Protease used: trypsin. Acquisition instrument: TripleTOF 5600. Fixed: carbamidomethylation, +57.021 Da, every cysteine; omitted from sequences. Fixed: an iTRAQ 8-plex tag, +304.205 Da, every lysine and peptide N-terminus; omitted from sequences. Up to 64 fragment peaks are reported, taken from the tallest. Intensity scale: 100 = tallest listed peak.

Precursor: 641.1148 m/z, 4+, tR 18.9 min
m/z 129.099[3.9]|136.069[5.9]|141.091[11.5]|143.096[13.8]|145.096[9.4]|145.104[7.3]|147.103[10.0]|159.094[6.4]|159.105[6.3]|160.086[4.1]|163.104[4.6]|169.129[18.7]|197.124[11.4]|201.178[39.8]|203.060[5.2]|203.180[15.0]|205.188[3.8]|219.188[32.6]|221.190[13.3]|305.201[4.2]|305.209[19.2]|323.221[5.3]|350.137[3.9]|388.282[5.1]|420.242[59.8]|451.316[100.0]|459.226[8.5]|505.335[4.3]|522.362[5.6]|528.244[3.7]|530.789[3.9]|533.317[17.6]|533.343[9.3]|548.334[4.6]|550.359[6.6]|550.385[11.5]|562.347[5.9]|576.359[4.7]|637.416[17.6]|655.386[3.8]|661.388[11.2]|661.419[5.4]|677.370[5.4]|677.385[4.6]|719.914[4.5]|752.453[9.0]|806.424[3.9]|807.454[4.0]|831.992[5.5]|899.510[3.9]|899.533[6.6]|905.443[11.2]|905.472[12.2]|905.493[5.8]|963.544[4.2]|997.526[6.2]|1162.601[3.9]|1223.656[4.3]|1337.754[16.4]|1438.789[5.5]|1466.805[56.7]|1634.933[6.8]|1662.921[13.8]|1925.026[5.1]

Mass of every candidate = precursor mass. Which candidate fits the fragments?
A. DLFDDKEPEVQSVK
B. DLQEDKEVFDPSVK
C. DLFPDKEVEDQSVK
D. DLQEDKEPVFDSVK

Answer: D

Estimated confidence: confident, 99%
Interpreted peaks:
350.137: int FDS
420.242: b1
451.316: y1
459.226: int PVFD
505.335: a2
533.317: b2
548.334: int DK
550.385: y2
562.347: int KE
637.416: y3
661.388: b3
752.453: y4
806.424: int EDKE
899.510: y5
905.443: b5
905.493: b10 2+
997.526: b12-H2O 2+
1337.754: b6
1466.805: b7
1662.921: b9
1925.026: b11